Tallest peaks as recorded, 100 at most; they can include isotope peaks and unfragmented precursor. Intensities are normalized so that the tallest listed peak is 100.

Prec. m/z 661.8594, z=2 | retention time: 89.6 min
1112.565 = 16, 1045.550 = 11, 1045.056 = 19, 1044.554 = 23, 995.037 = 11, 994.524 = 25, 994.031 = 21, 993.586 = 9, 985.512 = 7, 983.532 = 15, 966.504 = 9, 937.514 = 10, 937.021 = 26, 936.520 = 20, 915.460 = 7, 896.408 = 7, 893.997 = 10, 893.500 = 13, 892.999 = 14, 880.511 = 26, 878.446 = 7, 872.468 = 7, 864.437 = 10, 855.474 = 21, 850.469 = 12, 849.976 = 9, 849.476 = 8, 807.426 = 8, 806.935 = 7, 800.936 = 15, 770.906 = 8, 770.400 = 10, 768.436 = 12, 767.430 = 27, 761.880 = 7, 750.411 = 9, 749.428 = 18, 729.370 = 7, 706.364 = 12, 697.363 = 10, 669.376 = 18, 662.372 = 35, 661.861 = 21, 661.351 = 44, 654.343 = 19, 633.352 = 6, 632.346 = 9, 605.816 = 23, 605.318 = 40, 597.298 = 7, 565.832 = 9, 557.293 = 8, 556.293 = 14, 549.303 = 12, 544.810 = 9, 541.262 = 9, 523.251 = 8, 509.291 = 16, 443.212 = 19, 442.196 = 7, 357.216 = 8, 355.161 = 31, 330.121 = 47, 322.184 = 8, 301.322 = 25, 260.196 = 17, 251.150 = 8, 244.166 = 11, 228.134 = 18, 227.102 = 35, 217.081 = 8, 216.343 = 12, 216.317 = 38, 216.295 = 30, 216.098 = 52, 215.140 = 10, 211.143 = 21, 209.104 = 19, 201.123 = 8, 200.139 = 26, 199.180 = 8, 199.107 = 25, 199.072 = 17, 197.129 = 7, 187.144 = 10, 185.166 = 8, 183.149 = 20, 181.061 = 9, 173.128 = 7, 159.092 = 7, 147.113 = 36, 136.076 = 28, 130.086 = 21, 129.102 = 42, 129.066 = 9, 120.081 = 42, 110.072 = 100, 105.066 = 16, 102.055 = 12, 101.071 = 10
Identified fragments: {"330.12": "y(3) +HAC", "443.21": "y(4) +L", "556.29": "y(5) +L", "669.38": "y(6) +L", "855.47": "y(8) +SV", "983.53": "y(9) +Q", "1112.57": "y(10) +E", "605.32": "y(11)++ +P", "211.14": "b(2) +IP", "654.34": "b(6)", "767.43": "b(7) +L", "880.51": "b(8) +L", "993.59": "b(9) +L", "565.83": "b(10)++ +H", "966.50": "y(9)-NH3", "749.43": "b(7)-H2O", "750.41": "b(7)-NH3", "183.15": "a(2)", "661.86": "parent++", "355.16": "PEQ internal", "442.20": "PEQS internal", "541.26": "PEQSV internal", "101.07": "imm Q", "102.06": "imm E", "110.07": "imm H", "557.29": "y(5) isotope", "605.82": "y(11)++ isotope", "768.44": "b(7) isotope"}
Proposed sequence: IPEQSVLLLHAC - high, 99%
Chemical formula: C59H99N15O17S
Precursor error: -1.6 ppm
Bonds covered: 9 of 11
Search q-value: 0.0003
Protein match: Aspartate aminotransferase, mitochondrial (Got2, P05202)
Protein positions: 201-212
Taxon: Mus musculus
Neutral mass: 1321.704 Da
Termini: one end was not made by the enzyme

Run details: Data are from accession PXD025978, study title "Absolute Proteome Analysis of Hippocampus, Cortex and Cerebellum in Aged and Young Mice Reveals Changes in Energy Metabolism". Organism(s): Mus musculus. Sample conditions: strain: C57BL/10J; extract: SDS lysate, MED FASP LysC and trypsin digest. Enzyme: trypsin. Which instrument and fragmentation? Q Exactive HF and HCD.